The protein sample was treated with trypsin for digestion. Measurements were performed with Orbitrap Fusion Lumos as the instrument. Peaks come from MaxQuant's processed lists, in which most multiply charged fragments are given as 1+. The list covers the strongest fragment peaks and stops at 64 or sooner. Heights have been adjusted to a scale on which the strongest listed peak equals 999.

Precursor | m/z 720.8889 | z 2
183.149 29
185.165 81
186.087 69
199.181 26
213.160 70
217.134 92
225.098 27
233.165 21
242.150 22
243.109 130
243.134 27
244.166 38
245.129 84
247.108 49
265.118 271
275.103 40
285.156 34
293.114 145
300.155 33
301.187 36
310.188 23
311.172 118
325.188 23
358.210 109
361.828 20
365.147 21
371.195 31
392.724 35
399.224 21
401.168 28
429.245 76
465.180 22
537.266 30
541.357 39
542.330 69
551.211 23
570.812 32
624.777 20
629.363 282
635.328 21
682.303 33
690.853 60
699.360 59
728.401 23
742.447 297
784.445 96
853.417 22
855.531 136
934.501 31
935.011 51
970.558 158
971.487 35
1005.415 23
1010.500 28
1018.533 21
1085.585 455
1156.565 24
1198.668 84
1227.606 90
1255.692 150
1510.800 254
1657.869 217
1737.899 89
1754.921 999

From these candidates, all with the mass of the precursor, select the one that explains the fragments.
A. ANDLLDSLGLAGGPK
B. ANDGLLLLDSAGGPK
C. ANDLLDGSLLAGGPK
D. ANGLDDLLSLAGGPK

Candidate D, ANGLDDLLSLAGGPK.

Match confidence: confident, 99%
Marked peaks: [(1085.585, "y11"), (742.447, "y8"), (629.363, "y7"), (970.558, "y10"), (1255.692, "y13"), (855.531, "y9"), (243.109, "b3"), (358.210, "y4"), (1198.668, "y12"), (429.245, "y5"), (186.087, "b2"), (542.330, "y6"), (244.166, "y2"), (301.187, "y3"), (285.156, "internal NGL"), (682.303, "b7-NH3"), (401.168, "internal GLDD"), (225.098, "b3-H2O"), (242.150, "internal LAG")]